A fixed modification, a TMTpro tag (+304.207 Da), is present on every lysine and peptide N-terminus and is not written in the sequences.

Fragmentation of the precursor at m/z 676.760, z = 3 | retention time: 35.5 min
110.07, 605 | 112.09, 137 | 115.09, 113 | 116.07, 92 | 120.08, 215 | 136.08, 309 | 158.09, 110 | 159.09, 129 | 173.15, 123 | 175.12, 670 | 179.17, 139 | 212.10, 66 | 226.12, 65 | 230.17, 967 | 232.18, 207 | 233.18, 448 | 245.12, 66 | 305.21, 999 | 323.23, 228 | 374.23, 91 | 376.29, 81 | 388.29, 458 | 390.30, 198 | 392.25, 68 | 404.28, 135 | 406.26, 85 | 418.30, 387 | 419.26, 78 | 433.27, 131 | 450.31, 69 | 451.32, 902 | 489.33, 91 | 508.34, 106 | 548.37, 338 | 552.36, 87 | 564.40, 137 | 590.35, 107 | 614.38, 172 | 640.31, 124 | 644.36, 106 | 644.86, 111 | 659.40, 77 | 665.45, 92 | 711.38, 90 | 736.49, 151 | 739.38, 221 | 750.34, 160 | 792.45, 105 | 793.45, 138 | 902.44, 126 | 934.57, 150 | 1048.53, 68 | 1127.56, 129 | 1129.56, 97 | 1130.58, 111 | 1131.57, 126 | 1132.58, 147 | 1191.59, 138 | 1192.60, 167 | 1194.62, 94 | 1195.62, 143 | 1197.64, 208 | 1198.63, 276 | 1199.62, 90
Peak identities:
  451.32 y1 +K
  564.40 y2 +L
  736.49 y4 +AT
  419.26 b1 +N
  590.35 b5^2+
  305.21 tag ion
Candidate: NAQKEIATLK
Confidence in the match: fairly confident
Modified residues: only the fixed ones
Chemical formula: C72[13C]21H161N17[15N]6O25
Explained intensity: 18%
Bond coverage: 5 of 9
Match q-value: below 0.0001
Protein match: Nucleoprotein TPR (TPR, P12270)
Residues the ladder does not order: A2-E5, A7-T8

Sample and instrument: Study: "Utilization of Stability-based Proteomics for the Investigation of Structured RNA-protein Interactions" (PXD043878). Sample from Homo sapiens. Sample conditions: strain: LNCaP; material: nuclear lysate. Digestion was done with trypsin. Acquisition details: instrument Orbitrap Exploris 480, fragmentation HCD.